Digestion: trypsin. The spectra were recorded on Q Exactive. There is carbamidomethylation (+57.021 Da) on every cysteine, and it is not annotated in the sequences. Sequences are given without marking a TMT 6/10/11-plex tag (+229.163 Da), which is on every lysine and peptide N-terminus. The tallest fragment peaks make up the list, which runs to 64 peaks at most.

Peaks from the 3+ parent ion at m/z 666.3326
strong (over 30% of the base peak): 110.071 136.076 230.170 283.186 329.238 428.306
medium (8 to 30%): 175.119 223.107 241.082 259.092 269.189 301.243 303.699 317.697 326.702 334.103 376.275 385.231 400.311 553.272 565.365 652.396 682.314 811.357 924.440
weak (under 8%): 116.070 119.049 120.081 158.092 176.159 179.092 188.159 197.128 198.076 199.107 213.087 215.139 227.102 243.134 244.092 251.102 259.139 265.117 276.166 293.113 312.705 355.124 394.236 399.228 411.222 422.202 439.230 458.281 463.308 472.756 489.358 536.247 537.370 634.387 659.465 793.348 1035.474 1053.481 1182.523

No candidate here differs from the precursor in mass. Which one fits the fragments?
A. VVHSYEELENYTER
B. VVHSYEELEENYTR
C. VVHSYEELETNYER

Answer: B
Count the b and y ions that match: 13 for A, 16 for B and 13 for C.

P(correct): 99%
Fragment assignments:
ion	m/z
y1	175.119
y2	276.166
y3	439.230
y4	553.272
y5	682.314
y6	811.357
y7	924.440
y8	1053.481
y9	1182.523
b1	329.238
b2	428.306
b3	565.365
b3(2+)	283.186
b4	652.396
b4(2+)	326.702
b6(2+)	472.756
y1-17	158.092
y2-17	259.139
y3-17	422.202
y4-17	536.247
y6-18	793.348
y8-18	1035.474
b4-18	634.387
b4-18(2+)	317.697
b5-18(2+)	399.228
a1	301.243
a2	400.311
a3	537.370
internal-EL-28	215.139
internal-SY-28	223.107
internal-EE-18	241.082
internal-EL	243.134
internal-EN	244.092
internal-SY	251.102
internal-EE	259.092
internal-YT	265.117
internal-YE	293.113
imm H	110.071
imm Y	136.076
whole tag	230.170